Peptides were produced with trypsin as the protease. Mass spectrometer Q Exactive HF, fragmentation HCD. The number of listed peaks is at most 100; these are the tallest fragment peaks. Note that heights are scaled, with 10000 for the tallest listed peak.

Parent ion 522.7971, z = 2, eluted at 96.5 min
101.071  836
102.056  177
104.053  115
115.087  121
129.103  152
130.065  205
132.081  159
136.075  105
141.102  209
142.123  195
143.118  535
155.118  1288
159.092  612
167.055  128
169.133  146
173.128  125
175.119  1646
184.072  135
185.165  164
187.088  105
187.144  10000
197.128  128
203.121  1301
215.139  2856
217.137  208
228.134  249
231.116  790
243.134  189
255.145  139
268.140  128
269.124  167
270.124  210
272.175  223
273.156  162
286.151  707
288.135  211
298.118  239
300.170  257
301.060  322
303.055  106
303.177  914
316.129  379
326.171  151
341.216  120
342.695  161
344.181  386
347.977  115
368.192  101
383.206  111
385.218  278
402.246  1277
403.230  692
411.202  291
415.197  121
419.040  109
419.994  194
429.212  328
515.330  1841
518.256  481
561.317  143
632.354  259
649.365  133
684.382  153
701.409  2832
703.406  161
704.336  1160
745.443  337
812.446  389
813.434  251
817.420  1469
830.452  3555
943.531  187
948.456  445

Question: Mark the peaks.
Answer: 101.071 = immonium Q, 102.056 = immonium E, 159.092 = immonium W, 175.119 = y1, 187.144 = a2, 197.128 = b2-H2O, 215.139 = b2, 228.134 = int VQ, 243.134 = int LE, 272.175 = int WL-CO, 286.151 = y2-NH3, 288.135 = int EW-CO, 298.118 = int EW-H2O, 300.170 = int WL, 303.177 = y2, 316.129 = int EW, 326.171 = b3-H2O, 341.216 = int LVQ, 342.695 = y5-NH3^2, 344.181 = b3, 385.218 = y3-NH3, 402.246 = y3, 411.202 = int LEW-H2O, 429.212 = int LEW, 515.330 = y4, 684.382 = y5-NH3, 701.409 = y5, 812.446 = y6-H2O, 830.452 = y6, 943.531 = y7

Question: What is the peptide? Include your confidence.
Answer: TLEWLVQR
Match probability: 0.99

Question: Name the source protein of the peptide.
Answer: Uncharacterized protein (CHLRE_03g161550v5, A8IFZ1), residues 24 to 31.

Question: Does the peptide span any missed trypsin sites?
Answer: Missed sites: 0.

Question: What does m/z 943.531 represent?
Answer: The peak at m/z 943.531 is the ion y7, which here means the last 7 residues (LEWLVQR), charge 1+.

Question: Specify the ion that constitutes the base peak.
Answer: The ion observed at m/z 187.144 is a2. It represents the first 2 residues (TL), charge 1+, minus CO.